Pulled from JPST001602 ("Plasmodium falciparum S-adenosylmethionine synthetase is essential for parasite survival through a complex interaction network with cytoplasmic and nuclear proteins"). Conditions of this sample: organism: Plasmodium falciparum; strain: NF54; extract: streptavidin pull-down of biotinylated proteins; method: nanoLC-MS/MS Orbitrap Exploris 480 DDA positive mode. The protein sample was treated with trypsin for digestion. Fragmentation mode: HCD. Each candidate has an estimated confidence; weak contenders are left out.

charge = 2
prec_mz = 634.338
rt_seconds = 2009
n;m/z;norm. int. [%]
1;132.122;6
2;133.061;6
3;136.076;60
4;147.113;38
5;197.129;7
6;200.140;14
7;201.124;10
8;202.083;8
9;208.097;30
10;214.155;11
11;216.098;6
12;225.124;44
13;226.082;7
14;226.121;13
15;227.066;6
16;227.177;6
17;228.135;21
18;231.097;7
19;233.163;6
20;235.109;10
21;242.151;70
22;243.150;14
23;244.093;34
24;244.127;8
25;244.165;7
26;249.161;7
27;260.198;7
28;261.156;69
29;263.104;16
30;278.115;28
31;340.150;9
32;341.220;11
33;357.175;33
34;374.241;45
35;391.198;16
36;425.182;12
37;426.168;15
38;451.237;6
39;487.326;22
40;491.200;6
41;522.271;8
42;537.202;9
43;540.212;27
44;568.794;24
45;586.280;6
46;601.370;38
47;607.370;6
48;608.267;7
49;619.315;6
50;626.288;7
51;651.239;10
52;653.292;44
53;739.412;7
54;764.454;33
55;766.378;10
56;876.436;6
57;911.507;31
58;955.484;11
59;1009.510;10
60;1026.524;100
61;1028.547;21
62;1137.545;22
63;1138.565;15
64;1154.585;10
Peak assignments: y1 = 147.113, y2 = 261.156, y3 = 374.241, y4 = 487.326, y5 = 601.370, y7 = 911.507, y8 = 1026.524, y9 = 1154.585, b2 = 242.151, b3 = 357.175, y2-NH3 = 244.127, y8-NH3 = 1009.510, y9-H2O++ = 568.794, b2-NH3 = 225.124, b3-NH3 = 340.150, a2 = 214.155, internal NL-CO = 200.140, internal QD-CO = 216.098, internal LL = 227.177, internal NL = 228.135, internal DF-CO = 235.109, internal QD = 244.093, internal DF = 263.104, internal YN = 278.115, internal NLL = 341.220, internal YNL = 391.198, internal FYN = 425.182, internal DFY = 426.168, internal DFYN = 540.212, Imm-Y = 136.076
Interpretation: LQDFYNLLNK - 0.99
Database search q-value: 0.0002; Measured neutral mass: 1266.661 Da; Stretches of unproven order: F4-Y5